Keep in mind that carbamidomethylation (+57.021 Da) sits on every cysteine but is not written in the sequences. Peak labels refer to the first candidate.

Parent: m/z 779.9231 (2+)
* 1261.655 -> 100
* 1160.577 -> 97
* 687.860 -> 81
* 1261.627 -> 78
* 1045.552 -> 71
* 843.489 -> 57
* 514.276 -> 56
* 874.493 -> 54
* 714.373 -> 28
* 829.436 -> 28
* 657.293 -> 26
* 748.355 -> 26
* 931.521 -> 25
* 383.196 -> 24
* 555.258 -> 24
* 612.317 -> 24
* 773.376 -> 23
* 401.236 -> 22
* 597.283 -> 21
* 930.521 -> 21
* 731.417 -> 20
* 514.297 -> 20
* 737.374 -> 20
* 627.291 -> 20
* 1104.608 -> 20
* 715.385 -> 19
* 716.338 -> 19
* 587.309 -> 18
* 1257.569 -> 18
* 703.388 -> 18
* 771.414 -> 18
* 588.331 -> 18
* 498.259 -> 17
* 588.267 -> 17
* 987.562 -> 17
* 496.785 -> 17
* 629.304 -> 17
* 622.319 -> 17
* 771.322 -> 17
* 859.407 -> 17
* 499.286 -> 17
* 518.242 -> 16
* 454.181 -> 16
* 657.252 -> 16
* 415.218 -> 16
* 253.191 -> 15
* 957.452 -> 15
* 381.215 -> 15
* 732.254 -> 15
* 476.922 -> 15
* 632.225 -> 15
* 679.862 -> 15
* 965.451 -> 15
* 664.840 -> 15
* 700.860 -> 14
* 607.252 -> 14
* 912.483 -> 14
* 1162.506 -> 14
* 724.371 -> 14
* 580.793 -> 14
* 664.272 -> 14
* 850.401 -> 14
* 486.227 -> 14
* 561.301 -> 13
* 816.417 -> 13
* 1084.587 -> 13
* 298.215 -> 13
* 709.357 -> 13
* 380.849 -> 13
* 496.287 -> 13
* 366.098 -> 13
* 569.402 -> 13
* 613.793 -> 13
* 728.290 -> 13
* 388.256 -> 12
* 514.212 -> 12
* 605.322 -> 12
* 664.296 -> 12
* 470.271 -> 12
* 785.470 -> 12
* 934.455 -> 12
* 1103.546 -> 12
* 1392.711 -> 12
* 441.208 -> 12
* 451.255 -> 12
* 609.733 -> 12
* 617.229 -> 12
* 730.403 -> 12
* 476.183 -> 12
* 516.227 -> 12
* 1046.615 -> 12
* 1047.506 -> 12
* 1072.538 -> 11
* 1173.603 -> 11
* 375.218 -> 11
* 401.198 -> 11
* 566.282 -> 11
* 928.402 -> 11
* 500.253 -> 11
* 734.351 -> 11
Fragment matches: {"b3": 298.215, "y4": 388.256, "int N(+0.98)SIV": 415.218, "y5-NH3": 499.286, "y10-H2O(2+)": 514.276, "b5": 514.297, "y11(2+)": 580.793, "y12-H2O(2+)": 622.319, "b6": 629.304, "y13(2+)": 687.860, "y14-H2O(2+)": 714.373, "b7": 716.338, "y7": 730.403, "precursor-NH3(2+)": 771.414, "b8": 829.436, "y8": 843.489, "y9": 930.521, "y10": 1045.552, "y11": 1160.577, "y12": 1261.627}
Possible peptides:
  IALTDN(+0.98)SIVDQALGK	very high
Modified residues: deamidation on N6
Precursor error: +4.3 ppm
Matched intensity: 34%
Bond coverage: 8 of 14
Neutral mass: 1557.832 Da

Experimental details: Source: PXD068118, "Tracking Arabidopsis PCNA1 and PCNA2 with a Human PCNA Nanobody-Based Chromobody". The origin of the sample is Arabidopsis thaliana. The study tests whether a human PCNA nanobody-based chromobody can track the two Arabidopsis PCNA isoforms, and whether AtPCNA1 and AtPCNA2 form a complex. Flower buds from plants expressing PCNA1-TagRFP and from wild-type Col-0 controls were cross-linked and immunoprecipitated with RFP-Trap beads, and the co-purified proteins were identified by mass spectrometry. Protein cleavage by trypsin. Acquired on timsTOF Pro 2.